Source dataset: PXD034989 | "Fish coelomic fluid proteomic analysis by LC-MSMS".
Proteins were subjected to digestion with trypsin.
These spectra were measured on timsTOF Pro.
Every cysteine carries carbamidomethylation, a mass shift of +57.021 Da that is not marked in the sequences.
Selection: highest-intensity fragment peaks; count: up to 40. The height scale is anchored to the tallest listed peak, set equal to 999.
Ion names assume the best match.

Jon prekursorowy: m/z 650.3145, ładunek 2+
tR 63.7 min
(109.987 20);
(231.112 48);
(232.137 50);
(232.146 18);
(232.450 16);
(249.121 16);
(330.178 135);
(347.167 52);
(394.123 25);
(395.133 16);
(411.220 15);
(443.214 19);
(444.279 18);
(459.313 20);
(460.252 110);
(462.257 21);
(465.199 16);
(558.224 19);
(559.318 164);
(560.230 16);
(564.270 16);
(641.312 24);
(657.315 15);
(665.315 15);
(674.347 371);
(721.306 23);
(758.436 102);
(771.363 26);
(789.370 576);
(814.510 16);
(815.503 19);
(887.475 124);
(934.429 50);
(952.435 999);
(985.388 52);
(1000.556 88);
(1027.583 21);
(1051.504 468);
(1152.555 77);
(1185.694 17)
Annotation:
231.11	b2-H2O+
232.14	y2+
249.12	b2+
330.18	b3-H2O+
347.17	y3+
394.12	int. YDD
443.21	int. DDVL
460.25	y4+
559.32	y5+
641.31	parent-H2O++
657.32	y6-NH3+
674.35	y6+
771.36	y7-H2O+
789.37	y7+
934.43	y8-H2O+
952.44	y8+
1051.50	y9+
1152.56	y10+
Proposed peptides:
1. FTVYDDVLDGR - 99%
Modifications: none | Molecular formula: C58H86N14O20 | Mass error: +0.1 ppm | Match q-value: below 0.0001 | Neutral mass: 1298.614 Da | Stretches of unproven order: G10-R11